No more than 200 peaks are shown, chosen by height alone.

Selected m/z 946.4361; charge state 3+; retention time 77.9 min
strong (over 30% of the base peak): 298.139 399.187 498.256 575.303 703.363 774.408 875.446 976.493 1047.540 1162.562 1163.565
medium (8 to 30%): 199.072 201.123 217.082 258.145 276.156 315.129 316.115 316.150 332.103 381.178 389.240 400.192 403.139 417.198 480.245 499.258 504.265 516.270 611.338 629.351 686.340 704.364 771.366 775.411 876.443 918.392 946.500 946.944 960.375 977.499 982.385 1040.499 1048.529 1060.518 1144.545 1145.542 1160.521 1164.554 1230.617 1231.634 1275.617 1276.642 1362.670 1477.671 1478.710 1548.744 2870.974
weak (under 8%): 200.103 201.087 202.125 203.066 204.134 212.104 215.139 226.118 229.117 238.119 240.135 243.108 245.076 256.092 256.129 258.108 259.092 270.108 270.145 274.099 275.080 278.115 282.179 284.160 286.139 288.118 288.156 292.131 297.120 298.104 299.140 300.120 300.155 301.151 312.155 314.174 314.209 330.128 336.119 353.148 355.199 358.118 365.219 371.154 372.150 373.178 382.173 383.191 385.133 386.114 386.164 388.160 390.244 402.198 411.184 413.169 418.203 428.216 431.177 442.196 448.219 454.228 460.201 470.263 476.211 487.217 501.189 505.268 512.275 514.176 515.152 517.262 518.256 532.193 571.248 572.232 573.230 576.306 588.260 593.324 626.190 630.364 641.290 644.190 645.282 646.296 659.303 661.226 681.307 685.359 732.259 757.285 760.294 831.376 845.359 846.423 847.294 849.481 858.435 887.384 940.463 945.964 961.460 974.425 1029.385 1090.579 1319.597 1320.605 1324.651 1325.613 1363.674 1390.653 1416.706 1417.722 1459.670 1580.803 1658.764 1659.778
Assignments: 399.19 (b4-H2O), 1162.56 (y11), 498.26 (b5-H2O), 976.49 (y9), 1163.57 (y11 isotope), 875.45 (y8), 774.41 (y7), 298.14 (b3-H2O), 1047.54 (y10), 703.36 (y6), 575.30 (y5), 417.20 (b4), 504.27 (y4), 217.08 (b2), 389.24 (y3), 316.15 (b3), 201.12 (int(TV)), 499.26 (b5-H2O isotope), 686.34 (y6-NH3), 876.44 (y8 isotope), 977.50 (y9 isotope), 516.27 (b5), 1362.67 (y13), 775.41 (y7 isotope), 1144.55 (y11-H2O), 480.25 (y9-NH3^2+), 276.16 (y2), 629.35 (b6), 199.07 (b2-H2O), 704.36 (y6 isotope), 1145.54 (y11-H2O isotope), 258.15 (y2-H2O), 611.34 (b6-H2O), 332.10 (int(C[Carbamidomethyl]NG)), 400.19 (b4-H2O isotope), 403.14 (int(C[Carbamidomethyl]NGA)), 315.13 (int(QAD)), 1160.52 (b11), 771.37 (b7-H2O), 316.12 (int(EAD)), 1548.74 (y15), 576.31 (y5 isotope), 1363.67 (y13 isotope), 1659.78 (y16-H2O), 298.10 (int(EAD-H2O)), 200.10 (int(AQ)), 1459.67 (y14-H2O), 300.16 (int(IDA)), 270.11 (int(DAT-H2O)), 418.20 (b4 isotope), 275.08 (int(C[Carbamidomethyl]N)), 259.09 (int(EE)), 505.27 (y4 isotope), 685.36 (y6-H2O), 431.18 (int(DSID)), 229.12 (int(ID)), 402.20 (int(TTAQ)), 330.13 (int(AEE)), 301.15 (int(TAQ)), 372.15 (int(NGAE)), 203.07 (int(DS)), 314.21 (int(TVL)), 299.14 (b3-H2O isotope), 258.11 (int(GAE)), 428.22 (int(QADL)), 390.24 (y3 isotope), 288.16 (y5^2+), 243.11 (int(NGA)), 288.12 (int(DAT)), 201.09 (int(AE)), 202.13 (int(TV) isotope)
Candidate sequences:
1. DTVTVLC[Carbamidomethyl]NGAEEADSIDATTAQADLEK 99%
Formula: C115H189N31O50S
Calculated monoisotopic mass: 2836.2920 Da
Precursor mass error: -2.0 ppm
Share of listed intensity explained: 70%
Cleavages seen: 18 of 26
Protein match: ATP synthase CF1 epsilon subunit (atpE, G9FI97)
Taxon: Phaeocystis antarctica
Stretches of unproven order: D1-T2, C7-E11, A13-D14, S15-I16, E26-K27

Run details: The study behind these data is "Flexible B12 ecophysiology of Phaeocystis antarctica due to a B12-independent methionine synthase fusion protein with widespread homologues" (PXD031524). Sample source (organism): Phaeocystis antarctica. The digestion used trypsin. Instrument of acquisition: Q Exactive.